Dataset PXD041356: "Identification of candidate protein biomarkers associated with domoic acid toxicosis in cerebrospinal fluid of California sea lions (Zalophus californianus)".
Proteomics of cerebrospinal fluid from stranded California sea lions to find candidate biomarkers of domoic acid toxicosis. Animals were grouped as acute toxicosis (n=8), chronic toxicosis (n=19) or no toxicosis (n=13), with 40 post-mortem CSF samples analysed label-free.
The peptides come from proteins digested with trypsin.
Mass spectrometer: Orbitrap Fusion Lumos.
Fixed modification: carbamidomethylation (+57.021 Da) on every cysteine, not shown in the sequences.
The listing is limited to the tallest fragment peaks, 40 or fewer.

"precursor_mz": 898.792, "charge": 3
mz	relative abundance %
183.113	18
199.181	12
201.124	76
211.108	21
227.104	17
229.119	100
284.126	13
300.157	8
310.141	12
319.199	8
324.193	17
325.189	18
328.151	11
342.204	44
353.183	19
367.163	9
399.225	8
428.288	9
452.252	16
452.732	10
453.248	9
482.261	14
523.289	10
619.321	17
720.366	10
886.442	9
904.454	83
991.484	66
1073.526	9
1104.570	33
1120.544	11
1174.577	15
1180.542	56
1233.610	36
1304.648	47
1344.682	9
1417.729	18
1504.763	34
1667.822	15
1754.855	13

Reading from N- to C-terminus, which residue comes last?
Lysine, written K.

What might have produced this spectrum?
EVILGPETTSYSLAELSPSTHYTAK
Estimated probability: 99%

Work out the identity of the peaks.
{"a2": 201.124, "b2-H2O": 211.108, "int PE": 227.104, "b2": 229.119, "int GPE": 284.126, "int PET-H2O": 310.141, "y3": 319.199, "b3-H2O": 324.193, "int PET": 328.151, "b3": 342.204, "y8²⁺": 452.732, "y4": 482.261, "y5": 619.321, "y6": 720.366, "y8-H2O": 886.442, "y8": 904.454, "y9": 991.484, "y10": 1104.570, "y21²⁺": 1120.544, "y11": 1233.610, "y12": 1304.648, "y13": 1417.729, "y14": 1504.763, "y15": 1667.822, "y16": 1754.855}

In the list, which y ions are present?
y3, y4, y5, y6, y8, y9, y10, y11, y12, y13, y14, y15, y16 and y21.

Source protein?
Tenascin (TNC, A0A6P9EX31), residues 2022 to 2046.

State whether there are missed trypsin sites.
The peptide contains none.